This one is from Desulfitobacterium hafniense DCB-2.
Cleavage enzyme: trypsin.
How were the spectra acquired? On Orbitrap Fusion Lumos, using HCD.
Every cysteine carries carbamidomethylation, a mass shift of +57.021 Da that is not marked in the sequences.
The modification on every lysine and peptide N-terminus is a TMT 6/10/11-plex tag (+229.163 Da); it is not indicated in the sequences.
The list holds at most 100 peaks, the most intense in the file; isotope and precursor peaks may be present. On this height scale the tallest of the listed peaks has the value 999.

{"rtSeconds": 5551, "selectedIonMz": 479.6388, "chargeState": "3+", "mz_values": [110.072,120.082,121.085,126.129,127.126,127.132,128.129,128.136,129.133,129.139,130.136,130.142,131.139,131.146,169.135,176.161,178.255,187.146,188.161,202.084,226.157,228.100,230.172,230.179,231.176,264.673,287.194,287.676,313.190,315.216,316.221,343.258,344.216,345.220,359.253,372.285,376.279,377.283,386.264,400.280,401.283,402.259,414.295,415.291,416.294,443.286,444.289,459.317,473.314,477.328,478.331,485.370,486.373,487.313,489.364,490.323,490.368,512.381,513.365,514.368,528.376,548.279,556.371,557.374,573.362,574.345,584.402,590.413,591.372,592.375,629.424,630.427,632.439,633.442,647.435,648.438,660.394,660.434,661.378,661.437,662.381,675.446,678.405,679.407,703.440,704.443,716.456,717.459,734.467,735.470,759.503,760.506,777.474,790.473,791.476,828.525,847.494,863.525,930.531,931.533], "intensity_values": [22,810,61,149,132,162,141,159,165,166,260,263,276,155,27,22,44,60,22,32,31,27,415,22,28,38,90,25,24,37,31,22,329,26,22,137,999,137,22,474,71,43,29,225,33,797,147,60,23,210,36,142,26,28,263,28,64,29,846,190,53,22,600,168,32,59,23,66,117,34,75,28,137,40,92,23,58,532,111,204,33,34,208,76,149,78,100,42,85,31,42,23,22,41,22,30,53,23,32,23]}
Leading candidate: NVLFSGTIK (prob. 99%)
Error: +9.8 ppm | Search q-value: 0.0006 | From protein: ABC transporter related (Dhaf_2245, B8FSR5) | Residues: 423-431 | Species: Desulfitobacterium hafniense | Residues whose order the peaks leave open: none
Marked peaks: F immonium at 120.082, F immonium isotope at 121.085, reporter ion at 126.129, reporter ion at 127.126, reporter ion at 127.132, reporter ion at 128.129, reporter ion at 128.136, reporter ion at 129.133, reporter ion at 129.139, reporter ion at 130.136, reporter ion at 130.142, reporter ion at 131.139, reporter ion at 131.146, intact tag at 230.172, intact tag isotope at 231.176, y3-NH3++ at 287.194, y4-H2O++ at 315.216, b1+ at 344.216, b1+ isotope at 345.220, y1-NH3+ at 359.253, y1+ at 376.279, y1+ isotope at 377.283, a2+ at 415.291, a2+ isotope at 416.294, b2+ at 443.286, b2+ isotope at 444.289, y2+ at 489.364, y2+ isotope at 490.368, a3+ at 528.376, b3+ at 556.371, b3+ isotope at 557.374, y3+ at 590.413, y4-H2O+ at 629.424, y4-H2O+ isotope at 630.427, y4+ at 647.435, y4+ isotope at 648.438, a4+ at 675.446, b4+ at 703.440, b4+ isotope at 704.443, y5-H2O+ at 716.456, y5-H2O+ isotope at 717.459, y5+ at 734.467, y5+ isotope at 735.470, b5+ at 790.473, b5+ isotope at 791.476, b6+ at 847.494, y6-H2O+ at 863.525, b7-H2O+ at 930.531, b7-H2O+ isotope at 931.533